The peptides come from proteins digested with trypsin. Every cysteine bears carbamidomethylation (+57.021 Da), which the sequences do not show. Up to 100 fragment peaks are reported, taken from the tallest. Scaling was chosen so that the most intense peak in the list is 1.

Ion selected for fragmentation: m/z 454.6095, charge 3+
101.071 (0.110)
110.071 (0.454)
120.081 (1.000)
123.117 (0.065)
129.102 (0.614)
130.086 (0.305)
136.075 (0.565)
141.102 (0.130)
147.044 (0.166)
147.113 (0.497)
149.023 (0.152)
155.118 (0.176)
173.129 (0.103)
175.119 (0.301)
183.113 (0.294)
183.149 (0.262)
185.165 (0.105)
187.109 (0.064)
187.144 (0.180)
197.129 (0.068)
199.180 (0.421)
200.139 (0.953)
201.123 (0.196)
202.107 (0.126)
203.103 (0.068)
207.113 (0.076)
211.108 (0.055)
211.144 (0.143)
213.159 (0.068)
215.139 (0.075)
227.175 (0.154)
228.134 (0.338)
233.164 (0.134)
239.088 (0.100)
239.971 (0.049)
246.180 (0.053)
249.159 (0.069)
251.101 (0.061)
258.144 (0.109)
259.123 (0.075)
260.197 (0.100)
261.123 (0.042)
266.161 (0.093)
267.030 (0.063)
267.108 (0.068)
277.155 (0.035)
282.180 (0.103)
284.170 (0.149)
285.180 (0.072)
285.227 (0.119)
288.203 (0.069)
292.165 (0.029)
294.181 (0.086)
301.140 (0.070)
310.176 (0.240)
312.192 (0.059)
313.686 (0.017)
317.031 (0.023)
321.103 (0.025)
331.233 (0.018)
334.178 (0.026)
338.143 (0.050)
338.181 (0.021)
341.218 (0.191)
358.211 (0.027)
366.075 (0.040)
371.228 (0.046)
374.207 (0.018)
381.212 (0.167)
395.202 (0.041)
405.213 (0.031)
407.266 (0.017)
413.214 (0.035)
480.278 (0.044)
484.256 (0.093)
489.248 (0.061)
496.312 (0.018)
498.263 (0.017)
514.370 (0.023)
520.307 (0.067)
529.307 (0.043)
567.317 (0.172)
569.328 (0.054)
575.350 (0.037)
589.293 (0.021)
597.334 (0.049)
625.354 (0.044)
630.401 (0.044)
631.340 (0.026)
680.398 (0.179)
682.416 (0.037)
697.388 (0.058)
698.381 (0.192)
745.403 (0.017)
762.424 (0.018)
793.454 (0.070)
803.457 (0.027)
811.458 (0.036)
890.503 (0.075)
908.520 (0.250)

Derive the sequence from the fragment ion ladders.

The precursor ion at m/z 454.6095 carries charge 3+, so its neutral mass is 1360.807 Da.

y series read C-terminus first; origin at water plus a proton (19.018):
y1 147.113: +128.095 = K
y2 284.170: +137.057 = H
y3 413.214: +129.044 = E
y4 484.256: +71.042 = A
y5 597.334: +113.078 = L/I
y6 698.381: +101.047 = T
y7 811.458: +113.077 = L/I
y8 908.520: +97.062 = P
Delta (MH+ - last y): 453.29 = residues not identified by this step

The b series is read from the N-terminus and starts from a proton (1.007):
b2 227.175: +226.168 = tentatively L/I + L/I
b3 341.218: +114.043 = N

Across the two ladders, b 341.218 to the complement of y 908.520: 113.08 = L/I

Partial sequence: [226.168]NLPLTLAEHK. Mass does not tell L from I, so L stands for either.

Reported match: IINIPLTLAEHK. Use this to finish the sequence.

226.168 Da is II, whose residues add up to 226.168.
The peptide's calculated mass is 1360.808 Da.

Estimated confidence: high
Identified fragments: 110.071 immonium H | 129.102 y1-H2O | 130.086 y1-NH3 | 147.113 y1 | 199.180 a2 | 207.113 y3++ | 227.175 b2 | 266.161 y2-H2O | 284.170 y2 | 294.181 internal PLT-H2O | 312.192 internal PLT | 338.143 internal AEH | 341.218 b3 | 395.202 y3-H2O | 413.214 y3 | 484.256 y4 | 496.312 internal PLTLA | 597.334 y5 | 625.354 internal PLTLAE | 698.381 y6 | 793.454 y7-H2O | 811.458 y7 | 890.503 y8-H2O | 908.520 y8